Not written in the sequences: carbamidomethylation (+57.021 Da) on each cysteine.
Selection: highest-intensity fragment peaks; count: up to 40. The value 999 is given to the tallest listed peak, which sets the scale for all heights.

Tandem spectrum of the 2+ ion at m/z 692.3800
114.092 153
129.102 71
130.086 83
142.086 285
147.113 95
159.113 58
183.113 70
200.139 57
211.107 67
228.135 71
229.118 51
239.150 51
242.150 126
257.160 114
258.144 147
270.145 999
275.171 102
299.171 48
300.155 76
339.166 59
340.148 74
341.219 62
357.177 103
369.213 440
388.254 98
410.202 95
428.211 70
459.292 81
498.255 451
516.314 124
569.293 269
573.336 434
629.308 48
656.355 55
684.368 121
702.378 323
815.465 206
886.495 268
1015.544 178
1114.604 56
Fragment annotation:
  147.113 y1 +K
  275.171 y2 +Q
  388.254 y3 +L
  459.292 y4 +A
  516.314 y5 +G
  573.336 y6 +G
  702.378 y7 +E
  815.465 y8 +I
  886.495 y9 +A
  1015.544 y10 +E
  1114.604 y11 +V
  142.086 b1 +(+42.01)-V
  270.145 b2 +Q
  369.213 b3 +V
  498.255 b4 +E
  569.293 b5 +A
  129.102 y1-18
  130.086 y1-17
  257.160 y2-18
  258.144 y2-17
  684.368 y7-18
  114.092 a1
  242.150 a2
  341.219 a3
  200.139 int. QV-28
  211.107 int. VE-18
  228.135 int. QV
  229.118 int. VE
  299.171 int. GGAL
  300.155 int. VEA
  339.166 int. QVE-18
  357.177 int. QVE
  428.211 int. QVEA
Best hit: (+42.01)-VQVEAIEGGALQK
P(correct): 99%
Modified residues: acetylation on the N-terminus
Formula: C60H102N16O21
Monoisotopic mass: 1382.7405 Da
Precursor mass error: +3.5 ppm
Intensity explained: 93%
Protein's organism: Homo sapiens

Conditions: Organism of origin: Homo sapiens. Proteins were proteolysed with trypsin. The fragmentation method was HCD.